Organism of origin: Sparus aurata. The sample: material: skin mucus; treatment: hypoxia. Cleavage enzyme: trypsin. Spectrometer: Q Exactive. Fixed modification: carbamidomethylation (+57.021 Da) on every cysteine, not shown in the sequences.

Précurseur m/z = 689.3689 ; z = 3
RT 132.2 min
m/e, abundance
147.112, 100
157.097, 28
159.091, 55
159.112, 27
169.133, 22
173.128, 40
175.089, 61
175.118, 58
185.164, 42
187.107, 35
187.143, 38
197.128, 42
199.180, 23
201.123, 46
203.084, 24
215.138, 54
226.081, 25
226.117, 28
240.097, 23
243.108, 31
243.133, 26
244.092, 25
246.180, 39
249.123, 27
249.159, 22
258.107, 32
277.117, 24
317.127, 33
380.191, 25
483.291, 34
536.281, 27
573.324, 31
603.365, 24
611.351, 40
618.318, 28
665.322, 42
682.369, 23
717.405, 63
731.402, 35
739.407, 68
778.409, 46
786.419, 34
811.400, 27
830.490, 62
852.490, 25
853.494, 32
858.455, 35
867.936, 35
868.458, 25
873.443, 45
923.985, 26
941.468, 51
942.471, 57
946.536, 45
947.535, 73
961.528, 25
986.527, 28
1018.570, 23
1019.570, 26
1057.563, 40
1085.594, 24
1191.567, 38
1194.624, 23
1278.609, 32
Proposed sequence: AMQELVSLHAISPWGAEVK, 0.90
Chemical formula: C93H148N24O27S | Calculated mass: 2065.0666 Da | Share of listed intensity explained: 23% | Bond coverage: 8 of 18 | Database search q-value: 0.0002 | From protein: Poly [ADP-ribose] polymerase (PARP1, A0A671XE96) | Observed mass: 2065.085 Da | Order not shown by the fragments: A1-M2, Q3-L8, P13-E17
Marked peaks: {"147.112": "y1+", "159.091": "W immonium", "175.089": "a2+", "203.084": "b2+", "240.097": "GAE-H2O internal", "246.180": "y2+", "258.107": "GAE internal", "786.419": "y7+", "873.443": "y8+", "923.985": "y17-NH3++", "986.527": "y9+", "1057.563": "y10+", "1194.624": "y11+"}